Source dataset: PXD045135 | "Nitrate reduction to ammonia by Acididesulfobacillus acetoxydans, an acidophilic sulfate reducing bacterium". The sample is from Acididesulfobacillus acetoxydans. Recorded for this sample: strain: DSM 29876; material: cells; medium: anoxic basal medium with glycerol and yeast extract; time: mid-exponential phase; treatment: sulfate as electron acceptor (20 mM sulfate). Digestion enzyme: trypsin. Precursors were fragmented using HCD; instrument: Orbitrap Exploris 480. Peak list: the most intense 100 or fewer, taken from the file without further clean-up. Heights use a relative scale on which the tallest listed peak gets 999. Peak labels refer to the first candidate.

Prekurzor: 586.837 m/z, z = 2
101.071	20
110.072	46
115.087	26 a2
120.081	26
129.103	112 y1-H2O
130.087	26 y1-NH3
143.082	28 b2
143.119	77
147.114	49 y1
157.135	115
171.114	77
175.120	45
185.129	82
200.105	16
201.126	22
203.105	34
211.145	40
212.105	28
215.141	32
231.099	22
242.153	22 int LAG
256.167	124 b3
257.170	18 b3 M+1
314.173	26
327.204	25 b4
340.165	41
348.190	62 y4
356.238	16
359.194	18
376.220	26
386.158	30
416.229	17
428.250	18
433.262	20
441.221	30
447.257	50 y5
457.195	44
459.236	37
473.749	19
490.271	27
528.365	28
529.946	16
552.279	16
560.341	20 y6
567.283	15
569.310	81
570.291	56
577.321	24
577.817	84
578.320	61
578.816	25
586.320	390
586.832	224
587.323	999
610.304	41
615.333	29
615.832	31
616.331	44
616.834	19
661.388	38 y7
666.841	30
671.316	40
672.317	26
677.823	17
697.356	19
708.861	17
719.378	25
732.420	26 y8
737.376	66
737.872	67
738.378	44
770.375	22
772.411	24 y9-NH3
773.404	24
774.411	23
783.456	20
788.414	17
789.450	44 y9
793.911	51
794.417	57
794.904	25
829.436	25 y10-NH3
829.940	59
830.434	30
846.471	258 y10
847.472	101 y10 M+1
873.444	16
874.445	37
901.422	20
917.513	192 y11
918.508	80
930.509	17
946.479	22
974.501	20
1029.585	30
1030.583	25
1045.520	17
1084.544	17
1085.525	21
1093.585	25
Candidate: AALAGGATLVSGGK
Chance of being right: 0.99
Not ruled out: n/a
Matched intensity: 23%; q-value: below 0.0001; Protein match: 3-sulfolactaldehyde dehydrogenase (DEACI_1737, A0A8S0W4R4); Position in protein: 339-352; Taxon: Acididesulfobacillus acetoxydans; Precursor neutral mass: 1171.659 Da; Order not shown by the fragments: S11-G13